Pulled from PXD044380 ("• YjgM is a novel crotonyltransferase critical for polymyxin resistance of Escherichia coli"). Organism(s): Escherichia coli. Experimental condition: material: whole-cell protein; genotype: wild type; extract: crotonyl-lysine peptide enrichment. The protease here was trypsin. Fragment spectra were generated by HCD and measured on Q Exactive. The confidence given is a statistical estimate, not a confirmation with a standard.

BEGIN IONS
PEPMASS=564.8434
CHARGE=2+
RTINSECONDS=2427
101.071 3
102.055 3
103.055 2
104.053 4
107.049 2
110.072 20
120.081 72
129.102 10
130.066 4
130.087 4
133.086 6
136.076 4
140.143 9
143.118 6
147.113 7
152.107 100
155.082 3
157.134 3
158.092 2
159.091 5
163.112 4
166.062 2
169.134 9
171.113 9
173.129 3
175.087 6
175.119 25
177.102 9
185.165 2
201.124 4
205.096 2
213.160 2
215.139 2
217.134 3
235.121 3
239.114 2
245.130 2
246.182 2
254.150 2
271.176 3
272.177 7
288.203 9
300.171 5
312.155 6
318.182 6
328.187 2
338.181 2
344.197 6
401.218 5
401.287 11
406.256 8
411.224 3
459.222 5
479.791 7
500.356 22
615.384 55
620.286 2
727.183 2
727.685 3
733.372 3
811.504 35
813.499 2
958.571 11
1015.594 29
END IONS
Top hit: LGFK(cr)DVLIR
Confidence: 0.90
Modifications: crotonylation on K4
Elemental formula: C54H89N13O13
Monoisotopic mass: 1127.6703 Da
Precursor error: +1.7 ppm
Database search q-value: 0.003
Protein: GMP reductase (guaC, Q8X984)
Residues: 9-17
Neutral mass: 1127.672 Da
Peak annotations:
m/z 120.081: immonium F
m/z 143.118: a2
m/z 158.092: y1-NH3
m/z 171.113: b2
m/z 175.119: y1
m/z 177.102: int GF-CO
m/z 185.165: int VL-CO
m/z 205.096: int GF
m/z 213.160: int VL
m/z 271.176: y2-NH3
m/z 288.203: y2
m/z 300.171: b3-H2O
m/z 312.155: int K(cr)D
m/z 318.182: b3
m/z 328.187: int DVL
m/z 344.197: int FK(cr)
m/z 401.218: int GFK(cr)
m/z 401.287: y3
m/z 406.256: y6^2+
m/z 411.224: int K(cr)DV
m/z 459.222: int FK(cr)D
m/z 479.791: y7^2+
m/z 500.356: y4
m/z 615.384: y5
m/z 811.504: y6
m/z 958.571: y7
m/z 1015.594: y8